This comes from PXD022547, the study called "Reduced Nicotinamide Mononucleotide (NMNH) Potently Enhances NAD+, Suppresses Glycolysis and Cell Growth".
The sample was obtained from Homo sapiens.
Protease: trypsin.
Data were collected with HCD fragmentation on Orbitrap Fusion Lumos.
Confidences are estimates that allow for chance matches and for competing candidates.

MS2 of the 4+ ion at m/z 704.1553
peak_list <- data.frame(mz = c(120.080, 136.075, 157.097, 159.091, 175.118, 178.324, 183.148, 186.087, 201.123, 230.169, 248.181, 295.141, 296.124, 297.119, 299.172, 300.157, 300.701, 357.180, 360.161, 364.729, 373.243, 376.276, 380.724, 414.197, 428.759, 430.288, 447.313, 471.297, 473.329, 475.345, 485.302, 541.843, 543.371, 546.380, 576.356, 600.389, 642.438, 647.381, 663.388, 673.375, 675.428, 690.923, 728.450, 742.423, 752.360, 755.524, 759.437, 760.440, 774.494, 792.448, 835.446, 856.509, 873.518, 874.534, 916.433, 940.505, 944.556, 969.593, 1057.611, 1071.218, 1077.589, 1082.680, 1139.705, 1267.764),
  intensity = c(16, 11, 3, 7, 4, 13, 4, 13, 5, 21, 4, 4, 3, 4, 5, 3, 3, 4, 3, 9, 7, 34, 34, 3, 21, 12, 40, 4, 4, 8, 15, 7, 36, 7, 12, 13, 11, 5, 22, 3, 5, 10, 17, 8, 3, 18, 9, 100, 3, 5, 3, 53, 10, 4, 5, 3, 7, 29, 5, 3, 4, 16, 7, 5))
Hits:
1. (tmt)-TVLGQQILGQLDSSSLALPSEAK(tmt) (99%)
Mods: a TMT 6/10/11-plex tag on the N-terminus and a TMT 6/10/11-plex tag on K23
Chemical formula: C118[13C]8H215N29[15N]2O40
Theoretical neutral mass: 2812.5952 Da
Explained intensity: 65%
Bonds covered: 16 of 22
Marked peaks: 186.087 = int. GQ, 201.123 = int. SL, 230.169 = cleaved tag, 299.172 = int. LGQ, 376.276 = y(1), 380.724 = y(5)^2+, 414.197 = int. GQLD, 430.288 = b(2), 447.313 = y(2), 543.371 = b(3), 576.356 = y(3), 600.389 = b(4), 663.388 = y(4), 728.450 = b(5), 742.423 = y(5)-18, 760.440 = y(5), 856.509 = b(6), 873.518 = y(6), 944.556 = y(7), 969.593 = b(7), 1082.680 = b(8), 1139.705 = b(9), 1267.764 = b(10)